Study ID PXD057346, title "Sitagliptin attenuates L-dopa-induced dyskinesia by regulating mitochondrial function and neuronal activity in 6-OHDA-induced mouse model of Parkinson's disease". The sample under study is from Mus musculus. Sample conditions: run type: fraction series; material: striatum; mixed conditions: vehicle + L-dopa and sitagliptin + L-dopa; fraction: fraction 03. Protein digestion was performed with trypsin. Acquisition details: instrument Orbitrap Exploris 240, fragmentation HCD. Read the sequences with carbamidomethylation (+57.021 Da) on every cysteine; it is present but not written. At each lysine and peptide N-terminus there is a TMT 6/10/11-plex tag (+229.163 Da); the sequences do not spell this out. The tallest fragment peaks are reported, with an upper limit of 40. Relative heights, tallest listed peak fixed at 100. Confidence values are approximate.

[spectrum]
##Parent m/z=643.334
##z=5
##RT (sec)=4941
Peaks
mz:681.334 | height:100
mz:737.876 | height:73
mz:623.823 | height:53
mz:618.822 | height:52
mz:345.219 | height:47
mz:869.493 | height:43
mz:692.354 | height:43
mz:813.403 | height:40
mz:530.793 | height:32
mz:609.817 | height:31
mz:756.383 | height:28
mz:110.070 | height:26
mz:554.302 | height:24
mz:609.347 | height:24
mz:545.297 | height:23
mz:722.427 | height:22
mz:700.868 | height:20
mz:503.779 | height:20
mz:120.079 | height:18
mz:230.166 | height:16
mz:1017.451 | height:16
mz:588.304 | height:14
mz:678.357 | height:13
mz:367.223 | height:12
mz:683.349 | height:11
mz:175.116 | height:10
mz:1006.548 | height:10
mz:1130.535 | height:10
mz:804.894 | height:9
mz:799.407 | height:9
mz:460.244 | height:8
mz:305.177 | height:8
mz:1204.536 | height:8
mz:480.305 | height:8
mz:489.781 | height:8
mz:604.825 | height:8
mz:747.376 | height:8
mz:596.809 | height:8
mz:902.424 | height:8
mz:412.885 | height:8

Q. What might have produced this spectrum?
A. HLEIFHTEFQNLLDADKNEDLGR
Confidence: 99%

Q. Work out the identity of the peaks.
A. 175.116 y1, 345.219 y3, 460.244 y4, 530.793 y7^2+, 588.304 y8^2+, 623.823 y9^2+, 681.334 y10^2+, 737.876 y11^2+, 367.223 b1, 480.305 b2, 609.347 b3, 305.177 b3^2+, 722.427 b4, 869.493 b5, 1006.548 b6, 503.779 b6^2+, 554.302 b7^2+, 618.822 b8^2+, 412.885 b8^3+, 692.354 b9^2+, 756.383 b10^2+, 813.403 b11^2+, 545.297 b7-18^2+, 609.817 b8-18^2+, 683.349 b9-18^2+, 747.376 b10-18^2+, 804.894 b11-17^2+, 110.070 imm. H, 120.079 imm. F, 230.166 intact tag

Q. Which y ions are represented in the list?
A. y1, y3, y4, y7, y8, y9, y10 and y11.

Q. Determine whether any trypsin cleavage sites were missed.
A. The count is 1, after K17.

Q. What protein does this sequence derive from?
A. Cullin-1 (Cul1, Q9WTX6), residues 299 to 321.

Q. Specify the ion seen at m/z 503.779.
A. The annotation at m/z 503.779 is b6^2+, which stands for the first 6 residues (HLEIFH), charge 2+.